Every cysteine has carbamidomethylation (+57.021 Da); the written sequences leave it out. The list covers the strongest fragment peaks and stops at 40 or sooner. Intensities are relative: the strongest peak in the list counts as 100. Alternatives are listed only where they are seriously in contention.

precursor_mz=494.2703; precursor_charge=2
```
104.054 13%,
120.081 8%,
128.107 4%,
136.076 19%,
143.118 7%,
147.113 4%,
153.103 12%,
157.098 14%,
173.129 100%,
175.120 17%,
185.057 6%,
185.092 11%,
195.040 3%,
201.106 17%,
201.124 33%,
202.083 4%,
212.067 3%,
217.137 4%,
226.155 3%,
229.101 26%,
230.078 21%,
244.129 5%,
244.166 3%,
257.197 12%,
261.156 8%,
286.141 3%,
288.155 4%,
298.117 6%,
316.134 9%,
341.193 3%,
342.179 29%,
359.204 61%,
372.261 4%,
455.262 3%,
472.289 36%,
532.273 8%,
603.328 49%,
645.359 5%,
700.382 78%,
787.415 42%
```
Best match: SLSPMIPSR
P(correct): 99%
PTMs: none; Molecular formula: C42H74N12O13S; Calculated monoisotopic mass: 986.5219 Da; Precursor mass error: +4.2 ppm; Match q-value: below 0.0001; Source protein: Polyribonucleotide nucleotidyltransferase (pnp, A0A0B7H0R7)
Fragment assignments:
imm(M)	104.054
int SP-CO	157.098
a2	173.129
y1	175.120
int SP	185.092
int PM-CO	201.106
b2	201.124
int PM	229.101
b3	288.155
int SPM	316.134
y3-H2O	341.193
y3-NH3	342.179
y3	359.204
y4-NH3	455.262
y4	472.289
y5	603.328
y6	700.382
y7	787.415

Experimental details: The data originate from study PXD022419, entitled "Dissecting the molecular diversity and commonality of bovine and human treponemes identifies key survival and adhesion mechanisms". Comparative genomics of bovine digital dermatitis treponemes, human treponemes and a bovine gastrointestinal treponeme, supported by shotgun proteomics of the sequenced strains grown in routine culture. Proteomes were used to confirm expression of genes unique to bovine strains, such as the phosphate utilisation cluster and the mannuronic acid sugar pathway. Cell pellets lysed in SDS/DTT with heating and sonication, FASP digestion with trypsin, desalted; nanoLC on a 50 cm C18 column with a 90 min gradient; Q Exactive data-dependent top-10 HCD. Experimental condition: material: cell pellet. Digestion enzyme: trypsin. Instrument used: Q Exactive.